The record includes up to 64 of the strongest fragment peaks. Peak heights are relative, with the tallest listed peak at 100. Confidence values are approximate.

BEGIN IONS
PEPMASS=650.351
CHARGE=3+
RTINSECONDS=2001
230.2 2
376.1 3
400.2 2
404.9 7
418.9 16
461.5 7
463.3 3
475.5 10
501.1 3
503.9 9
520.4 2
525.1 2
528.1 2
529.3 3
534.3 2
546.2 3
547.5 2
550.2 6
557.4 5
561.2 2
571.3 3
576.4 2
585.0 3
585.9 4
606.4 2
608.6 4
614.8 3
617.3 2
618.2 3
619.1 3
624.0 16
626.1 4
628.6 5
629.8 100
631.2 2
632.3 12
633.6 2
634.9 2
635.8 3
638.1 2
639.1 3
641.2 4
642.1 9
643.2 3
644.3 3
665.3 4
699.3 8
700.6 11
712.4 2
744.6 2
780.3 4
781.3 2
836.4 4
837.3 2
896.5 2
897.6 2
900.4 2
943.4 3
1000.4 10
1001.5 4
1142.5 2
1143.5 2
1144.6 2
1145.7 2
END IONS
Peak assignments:
376.1: y1
463.3: y2
550.2: y3
665.3: y4
780.3: y5
943.4: y6
1000.4: y7
557.4: y8^2
529.3: b3
699.3: b4
836.4: b5
418.9: b5^2
475.5: b6^2
503.9: b7^2
700.6: b10^2
781.3: y5+i
837.3: b5+i
1001.5: y7+i
What it could be:
1. (tmt)-EAVK(ac)HIGYDDSSK(tmt) (99%)
Modified residues: a TMT 6/10/11-plex tag on the N-terminus, acetylation on K4 and a TMT 6/10/11-plex tag on K13; Formula: C80[13C]8H139N19[15N]2O28; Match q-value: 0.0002; Organism: Homo sapiens

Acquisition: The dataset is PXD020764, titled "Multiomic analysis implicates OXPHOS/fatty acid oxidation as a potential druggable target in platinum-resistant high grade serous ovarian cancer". This sample is of Homo sapiens origin. Paired high grade serous ovarian cancer cell lines taken from three patients before and after acquiring platinum resistance were treated with carboplatin (8 and 24 hours) or vehicle, in biological triplicate, and profiled by multiomics to find pathways linked to resistance. These runs are the acetylome of the cell lines, multiplexed as six TMT-10plex groups, each with a pooled bridge channel. Recorded for this sample: material: cells; health: high grade serous ovarian cancer; extract: acetyl-lysine peptide enrichment (acetylome); multiplexed conditions: cell line pairs (platinum-sensitive and resistant), carboplatin 8 h, 24 h or vehicle, plus bridge channel. For digestion, trypsin was used. The mass spectrometer used was Orbitrap Fusion, with CID as the fragmentation method. Expect fragment mass errors of up to 0.5 m/z.